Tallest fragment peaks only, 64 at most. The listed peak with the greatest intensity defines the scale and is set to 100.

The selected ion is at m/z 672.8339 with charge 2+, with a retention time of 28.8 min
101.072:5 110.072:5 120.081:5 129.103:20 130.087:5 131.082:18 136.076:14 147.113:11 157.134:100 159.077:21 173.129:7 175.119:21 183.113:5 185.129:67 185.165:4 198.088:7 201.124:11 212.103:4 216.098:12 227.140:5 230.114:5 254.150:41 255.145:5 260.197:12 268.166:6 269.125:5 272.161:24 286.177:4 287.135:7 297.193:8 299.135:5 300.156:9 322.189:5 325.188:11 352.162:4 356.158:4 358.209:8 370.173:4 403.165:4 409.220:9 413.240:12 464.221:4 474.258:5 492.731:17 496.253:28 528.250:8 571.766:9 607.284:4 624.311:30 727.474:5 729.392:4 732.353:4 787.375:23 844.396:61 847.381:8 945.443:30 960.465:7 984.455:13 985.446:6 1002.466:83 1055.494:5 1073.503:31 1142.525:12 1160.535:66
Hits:
1. ALSAGTGYQSSFR - near certain
Calculated mass: 1343.6470 Da; Error: +4.7 ppm; Matched intensity: 83%; Backbone bonds with an ion: 11 of 12; Precursor neutral mass: 1343.653 Da
Ion assignments:
m/z 175.119: y1
m/z 322.189: y2
m/z 409.220: y3
m/z 496.253: y4
m/z 624.311: y5
m/z 787.375: y6
m/z 844.396: y7
m/z 945.443: y8
m/z 1002.466: y9
m/z 1073.503: y10
m/z 1160.535: y11
m/z 185.129: b2
m/z 272.161: b3
m/z 607.284: y5-NH3
m/z 464.221: y8-H2O²⁺
m/z 984.455: y9-H2O
m/z 985.446: y9-NH3
m/z 492.731: y9-H2O²⁺
m/z 1055.494: y10-H2O
m/z 528.250: y10-H2O²⁺
m/z 1142.525: y11-H2O
m/z 571.766: y11-H2O²⁺
m/z 254.150: b3-H2O
m/z 325.188: b4-H2O
m/z 157.134: a2
m/z 131.082: int(SA-CO)
m/z 159.077: int(SA)
m/z 173.129: int(LS-CO)
m/z 183.113: int(LS-H2O)
m/z 198.088: int(QS-H2O)
m/z 201.124: int(LS)
m/z 212.103: int(AGT-H2O)
m/z 216.098: int(QS)
m/z 230.114: int(AGT)
m/z 287.135: int(AGTG)
m/z 101.072: Imm-Q
m/z 120.081: Imm-F
m/z 136.076: Imm-Y

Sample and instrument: Sample conditions: material: groundwater filter biomass (0.2 µm); setting: karstic carbonate rock aquifer groundwater; extract: phenol-chloroform protein extract, in-gel tryptic digest. The proteins underwent trypsin digestion. Spectra were recorded on Q Exactive HF using HCD fragmentation.